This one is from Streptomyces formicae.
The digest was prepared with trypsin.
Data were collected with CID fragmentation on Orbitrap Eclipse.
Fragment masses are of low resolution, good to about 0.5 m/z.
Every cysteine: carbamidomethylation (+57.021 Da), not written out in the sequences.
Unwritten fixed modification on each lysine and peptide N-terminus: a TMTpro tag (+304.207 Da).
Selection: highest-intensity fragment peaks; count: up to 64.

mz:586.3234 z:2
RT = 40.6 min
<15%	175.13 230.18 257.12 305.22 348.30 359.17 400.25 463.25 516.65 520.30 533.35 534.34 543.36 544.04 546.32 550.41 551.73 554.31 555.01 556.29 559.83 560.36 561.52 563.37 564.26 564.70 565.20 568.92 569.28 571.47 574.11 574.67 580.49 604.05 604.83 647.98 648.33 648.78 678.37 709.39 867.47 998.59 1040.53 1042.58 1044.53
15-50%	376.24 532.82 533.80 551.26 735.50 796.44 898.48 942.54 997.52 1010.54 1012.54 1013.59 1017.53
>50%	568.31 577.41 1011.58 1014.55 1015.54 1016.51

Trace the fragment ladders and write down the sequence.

Precursor: m/z 586.3234; charge: 2+; neutral mass: 1170.632 Da.

y-ion ladder, read starting at the C-terminus, from H2O plus a proton (19.018):
y1 175.13: +156.11 = R
y ion 709.39: +534.26 = an unread stretch
y ion 796.44: +87.05 = S
How far from the last y ion to MH+? 375.20 = A with the terminal +304.21

b fragments, read from the N-terminus, starting with one proton (1.007):
b1 376.24: +375.23 = A with the terminal +304.21
b2 463.25: +87.01 = S
b3 520.30: +57.05 = G
b5 678.37: +158.07 = a gap, perhaps A + S, or G + T
b6 735.50: +57.13 = G
b7 898.48: +162.98 = Y
b8 997.52: +99.04 = V
Taking water and the last b ion from MH+ leaves 156.11 = R

What the steps support is ASG[gap 158.07]GYVR; they leave the rest open.

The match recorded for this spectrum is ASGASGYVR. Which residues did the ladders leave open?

158.07: AS, 158.069 by calculation
Peptide mass: 1170.632 Da (calculated).

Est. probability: 0.99
Peak identities: 175.13 -> y1, 257.12 -> y2-NH3, 348.30 -> a1, 376.24 -> b1, 463.25 -> b2, 520.30 -> b3, 564.26 -> y5-NH3, 577.41 -> p-H2O++, 678.37 -> b5, 709.39 -> y7, 735.50 -> b6, 796.44 -> y8, 898.48 -> b7, 997.52 -> b8, 998.59 -> b8 isotope